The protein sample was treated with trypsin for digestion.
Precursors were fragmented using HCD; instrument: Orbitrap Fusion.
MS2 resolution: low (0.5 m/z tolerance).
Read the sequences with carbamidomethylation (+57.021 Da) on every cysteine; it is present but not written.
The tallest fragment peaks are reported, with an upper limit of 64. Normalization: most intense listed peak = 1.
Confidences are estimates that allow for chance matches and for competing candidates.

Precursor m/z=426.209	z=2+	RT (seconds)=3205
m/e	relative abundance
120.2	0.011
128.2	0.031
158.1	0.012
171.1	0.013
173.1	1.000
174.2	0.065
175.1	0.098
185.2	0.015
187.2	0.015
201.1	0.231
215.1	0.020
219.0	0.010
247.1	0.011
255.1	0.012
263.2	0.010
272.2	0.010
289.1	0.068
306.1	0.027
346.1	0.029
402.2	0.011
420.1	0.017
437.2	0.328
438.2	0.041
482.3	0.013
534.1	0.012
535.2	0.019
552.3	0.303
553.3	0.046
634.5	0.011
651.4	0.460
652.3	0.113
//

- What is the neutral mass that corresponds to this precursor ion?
  850.403 Da, calculated as (m/z − 1.00728) × 2.

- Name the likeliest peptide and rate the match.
  SLVDMMR [very strong]

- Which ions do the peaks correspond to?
  173.1 a2+; 175.1 y1+; 201.1 b2+; 289.1 y2-NH3+; 306.1 y2+; 437.2 y3+; 438.2 y3+ M+1; 552.3 y4+; 553.3 y4+ M+1; 651.4 y5+; 652.3 y5+ M+1

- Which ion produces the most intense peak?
  The ion observed at m/z 173.1 is a2+. It represents the first 2 residues (SL), charge 1+, minus CO.